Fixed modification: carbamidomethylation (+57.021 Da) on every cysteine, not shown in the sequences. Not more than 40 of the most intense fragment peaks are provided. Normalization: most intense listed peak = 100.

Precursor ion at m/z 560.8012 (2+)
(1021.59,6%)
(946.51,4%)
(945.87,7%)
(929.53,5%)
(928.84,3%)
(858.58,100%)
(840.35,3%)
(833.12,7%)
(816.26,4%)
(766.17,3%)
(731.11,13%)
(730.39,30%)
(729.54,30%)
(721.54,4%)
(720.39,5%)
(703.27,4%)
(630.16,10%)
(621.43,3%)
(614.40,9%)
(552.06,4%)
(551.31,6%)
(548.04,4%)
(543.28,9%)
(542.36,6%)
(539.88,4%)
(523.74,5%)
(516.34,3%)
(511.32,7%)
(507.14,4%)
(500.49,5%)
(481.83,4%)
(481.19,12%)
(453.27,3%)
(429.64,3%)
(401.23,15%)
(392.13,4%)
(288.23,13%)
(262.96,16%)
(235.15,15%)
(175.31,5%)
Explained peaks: y1 = 175.31, y2 = 288.23, y3 = 401.23, y4 = 500.49, y5 = 614.40, y6 = 729.54, y7 = 858.58, y8 = 1021.59, y8(2+) = 511.32, b2 = 262.96, b3 = 392.13, b4 = 507.14, b5 = 621.43, b6 = 720.39, b8 = 946.51, b6-17 = 703.27, b8-17 = 929.53, a2 = 235.15, precursor-18(2+) = 552.06
Candidates, best first: {"VYEDNVLIR": "very strong"}
Modified residues: none
Theoretical neutral mass: 1119.5924 Da
Intensity explained: 64%
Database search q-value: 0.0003
Protein: 4-hydroxy-4-methyl-2-oxoglutarate aldolase (Os01g0722800, A0A5S6RDT9)
Observed mass: 1119.588 Da

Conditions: Taxon: Oryza sativa. The proteins were cleaved with trypsin. What were the spectra measured on? LTQ Orbitrap. MS2 resolution: low (0.5 m/z tolerance).